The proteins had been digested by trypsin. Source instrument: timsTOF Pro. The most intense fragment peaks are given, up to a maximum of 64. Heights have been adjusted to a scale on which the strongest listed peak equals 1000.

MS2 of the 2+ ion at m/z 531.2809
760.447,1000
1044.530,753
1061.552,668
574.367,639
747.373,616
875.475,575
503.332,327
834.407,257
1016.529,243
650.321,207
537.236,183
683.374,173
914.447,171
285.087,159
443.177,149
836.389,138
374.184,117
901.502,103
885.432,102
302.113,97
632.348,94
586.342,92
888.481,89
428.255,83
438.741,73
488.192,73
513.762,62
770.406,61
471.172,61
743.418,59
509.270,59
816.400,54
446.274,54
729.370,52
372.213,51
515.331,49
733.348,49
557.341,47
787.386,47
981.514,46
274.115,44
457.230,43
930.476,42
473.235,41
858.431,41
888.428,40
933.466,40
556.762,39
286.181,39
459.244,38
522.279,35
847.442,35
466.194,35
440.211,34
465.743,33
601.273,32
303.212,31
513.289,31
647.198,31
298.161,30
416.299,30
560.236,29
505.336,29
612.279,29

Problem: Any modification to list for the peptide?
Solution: No modification to report.

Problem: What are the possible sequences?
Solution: WDWASLRK [99%]

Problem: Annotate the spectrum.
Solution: a(2) = 274.12, b(2) = 302.11, y(2) = 303.21, y(6)-NH3++ = 372.21, y(3) = 416.30, b(3) = 488.19, y(4) = 503.33, parent-H2O++ = 522.28, y(5)-NH3 = 557.34, y(5) = 574.37, y(6)-NH3 = 743.42, y(6) = 760.45, y(7) = 875.48, parent = 1061.55
Probably co-isolated: DLSPLAGM[Oxidation]DK, charge 2, m/z 531.76; its peaks: y(4) = 466.19, y(5) = 537.24, y(6) = 650.32, y(7) = 747.37, y(8) = 834.41